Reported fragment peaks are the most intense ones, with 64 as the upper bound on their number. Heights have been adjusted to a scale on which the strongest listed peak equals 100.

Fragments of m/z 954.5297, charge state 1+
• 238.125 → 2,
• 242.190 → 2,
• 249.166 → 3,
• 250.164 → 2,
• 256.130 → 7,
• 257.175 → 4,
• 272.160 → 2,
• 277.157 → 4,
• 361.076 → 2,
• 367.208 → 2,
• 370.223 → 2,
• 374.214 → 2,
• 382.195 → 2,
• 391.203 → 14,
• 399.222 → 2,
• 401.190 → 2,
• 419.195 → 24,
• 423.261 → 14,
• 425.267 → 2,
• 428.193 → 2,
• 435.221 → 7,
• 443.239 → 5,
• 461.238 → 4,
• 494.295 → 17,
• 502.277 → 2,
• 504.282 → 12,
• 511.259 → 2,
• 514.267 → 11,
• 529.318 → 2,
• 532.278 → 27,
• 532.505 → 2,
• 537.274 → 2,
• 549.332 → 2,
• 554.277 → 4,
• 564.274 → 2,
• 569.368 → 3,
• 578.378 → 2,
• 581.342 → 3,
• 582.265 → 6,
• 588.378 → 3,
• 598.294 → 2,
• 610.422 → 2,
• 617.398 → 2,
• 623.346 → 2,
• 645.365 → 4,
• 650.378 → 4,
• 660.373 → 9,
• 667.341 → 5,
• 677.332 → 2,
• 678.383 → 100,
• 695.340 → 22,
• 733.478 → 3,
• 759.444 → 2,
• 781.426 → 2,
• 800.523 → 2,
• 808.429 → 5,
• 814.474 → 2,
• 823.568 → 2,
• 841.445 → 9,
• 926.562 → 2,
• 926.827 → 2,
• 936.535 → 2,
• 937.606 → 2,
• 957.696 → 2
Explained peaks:
678.383 → y6
532.278 → b5
419.195 → int. YPSA
695.340 → b6
494.295 → y4
423.261 → y3
504.282 → a5
514.267 → b5-H2O
660.373 → y6-H2O
841.445 → y7
256.130 → int. PSA
435.221 → int. SAYI
667.341 → a6
443.239 → b4-H2O
808.429 → b7
277.157 → b2
461.238 → b4
581.342 → y5
249.166 → a2
936.535 → prec-H2O
242.190 → y2-H2O
677.332 → b6-H2O
374.214 → b3
Top hit: IYPSAYIK
How sure: 0.99
Alternative assignments: n/a
Mods: none
Formula: C47H71N9O12
Theoretical neutral mass: 953.5222 Da
Precursor error: +0.2 ppm
Explained intensity: 74%
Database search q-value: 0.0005
Source protein: Mothers against decapentaplegic homolog 4 (SMAD4, Q13485)
Location: 429-436
Neutral mass: 953.522 Da
Order taken from the database: none

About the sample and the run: The origin of the sample is Homo sapiens. The study asks how interferon-alpha changes the HLA class I peptide repertoire presented by pancreatic beta cells, relevant to type 1 diabetes. This dataset holds the validation arm: HLA-I-bound peptides eluted from untreated primary human islet preparations from two non-diabetic donors, each injected twice. Sample details: material: pancreatic islets; clinical group: non-diabetic donor; treatment: none (untreated); extract: HLA class I-bound peptides (W6/32 immunoprecipitation). No protease digestion was performed before the peptides were measured. Run on timsTOF SCP.